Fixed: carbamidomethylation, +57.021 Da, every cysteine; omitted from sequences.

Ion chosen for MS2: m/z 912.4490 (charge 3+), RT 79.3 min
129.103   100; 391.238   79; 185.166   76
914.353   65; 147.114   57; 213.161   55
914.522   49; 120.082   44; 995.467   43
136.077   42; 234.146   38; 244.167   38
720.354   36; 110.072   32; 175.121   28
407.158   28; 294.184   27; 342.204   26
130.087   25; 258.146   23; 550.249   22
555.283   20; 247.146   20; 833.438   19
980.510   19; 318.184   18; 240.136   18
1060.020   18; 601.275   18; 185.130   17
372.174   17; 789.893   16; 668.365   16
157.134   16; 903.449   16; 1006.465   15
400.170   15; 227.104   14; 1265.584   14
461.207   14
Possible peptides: {"VIEFEKPEQTSSEGGHFLGISNDSK": 0.90}
Molecular formula: C119H183N31O43
Precursor mass error: +6.1 ppm
Share of listed intensity explained: 52%
Bonds covered: 9 of 24
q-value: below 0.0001
From protein: Slk19p (KER1, Q5ADT0)
Position in protein: 839-863
Protein's organism: Candida albicans
Observed mass: 2734.325 Da
Order not fixed by the main ion series: V1-I2, F4-K6, P7-H16, G19-I20, S21-D23
Fragment annotation:
110.072 → imm H
120.082 → imm F
129.103 → y1-H2O
130.087 → y1-NH3
147.114 → y1
185.166 → a2
213.161 → b2
234.146 → y2
240.136 → int GIS-H2O
258.146 → int GIS
318.184 → int FLG
342.204 → b3
550.249 → y5
720.354 → y7
833.438 → y8
980.510 → y9
995.467 → y19^2

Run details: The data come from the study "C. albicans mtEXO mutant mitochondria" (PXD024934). Sample: Candida albicans. Experimental condition: material: isolated mitochondria; extract: FASP trypsin digest. Protease for the digest: trypsin. MS2 spectra: HCD, acquired on LTQ Orbitrap Elite.